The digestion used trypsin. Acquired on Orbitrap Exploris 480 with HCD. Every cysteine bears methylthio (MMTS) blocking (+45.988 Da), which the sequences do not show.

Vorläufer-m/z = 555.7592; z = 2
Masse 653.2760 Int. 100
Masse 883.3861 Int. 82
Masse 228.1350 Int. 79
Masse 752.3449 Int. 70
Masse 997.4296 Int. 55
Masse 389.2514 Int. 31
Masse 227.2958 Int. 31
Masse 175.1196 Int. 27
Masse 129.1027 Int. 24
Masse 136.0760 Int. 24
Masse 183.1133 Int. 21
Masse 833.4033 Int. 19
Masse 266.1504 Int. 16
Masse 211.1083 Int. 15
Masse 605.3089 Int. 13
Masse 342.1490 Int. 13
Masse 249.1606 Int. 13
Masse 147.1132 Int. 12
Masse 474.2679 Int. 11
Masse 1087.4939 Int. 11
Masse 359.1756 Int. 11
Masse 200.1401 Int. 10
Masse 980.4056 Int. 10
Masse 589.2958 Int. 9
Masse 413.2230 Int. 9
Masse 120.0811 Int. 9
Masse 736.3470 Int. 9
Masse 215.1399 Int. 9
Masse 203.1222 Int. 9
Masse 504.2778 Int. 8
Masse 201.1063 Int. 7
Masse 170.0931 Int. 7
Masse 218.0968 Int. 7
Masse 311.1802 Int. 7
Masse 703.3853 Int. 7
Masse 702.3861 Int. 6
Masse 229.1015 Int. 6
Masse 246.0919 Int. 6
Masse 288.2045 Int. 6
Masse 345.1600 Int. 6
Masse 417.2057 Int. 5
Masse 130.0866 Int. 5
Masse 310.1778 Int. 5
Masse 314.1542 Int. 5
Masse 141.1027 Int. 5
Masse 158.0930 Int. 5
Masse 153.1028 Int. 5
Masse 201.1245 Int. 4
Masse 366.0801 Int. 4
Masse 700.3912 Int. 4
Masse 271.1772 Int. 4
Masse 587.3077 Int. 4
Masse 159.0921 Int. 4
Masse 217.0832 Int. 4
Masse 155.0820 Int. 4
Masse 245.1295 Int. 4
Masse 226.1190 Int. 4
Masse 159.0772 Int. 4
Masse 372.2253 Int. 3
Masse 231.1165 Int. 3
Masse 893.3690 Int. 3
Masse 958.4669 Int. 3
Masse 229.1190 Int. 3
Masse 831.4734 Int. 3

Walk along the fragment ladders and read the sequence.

The precursor ion (m/z 555.7592, charge 2+) has a neutral mass of 1109.504 Da.

y ions: C-terminus first, starting mass water plus a proton (19.018):
y1 175.1196: +156.1018 = R
y2 288.2045: +113.0849 = L/I
y3 389.2514: +101.0469 = T
y4 504.2778: +115.0264 = D
y5 653.2760: +148.9982 = C(+45.99)
y6 752.3449: +99.0689 = V
y7 883.3861: +131.0412 = M
y8 997.4296: +114.0435 = N
Interval from the last y ion to the full peptide (MH+): 113.08 = L/I

b-ion series, N-terminus onward, starting at 1.007 (a proton):
b2 228.1350: +227.1277 = a gap, perhaps A + R, or L/I + N, or Q + V
b3 359.1756: +131.0406 = M

The peptide matched here is INMVCDTLR; its mass is calculated as 1109.503 Da. The steps do not tell L from I, so the letters chosen there are not shown by the ladders.

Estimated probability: 99%
What each peak is: 175.1196 y1 +R; 288.2045 y2 +L; 389.2514 y3 +T; 504.2778 y4 +D; 653.2760 y5 +C; 752.3449 y6 +V; 883.3861 y7 +M; 997.4296 y8 +N; 228.1350 b2 +IN; 359.1756 b3 +M; 158.0930 y1-NH3; 271.1772 y2-NH3; 372.2253 y3-NH3; 980.4056 y8-NH3; 211.1083 b2-NH3; 342.1490 b3-NH3; 200.1401 a2; 203.1222 internal-MV-CO; 215.1399 internal-TL; 217.0832 internal-DT; 218.0968 internal-NM-CO; 231.1165 internal-MV; 246.0919 internal-NM; 345.1600 internal-NMV; 366.0801 internal-CDT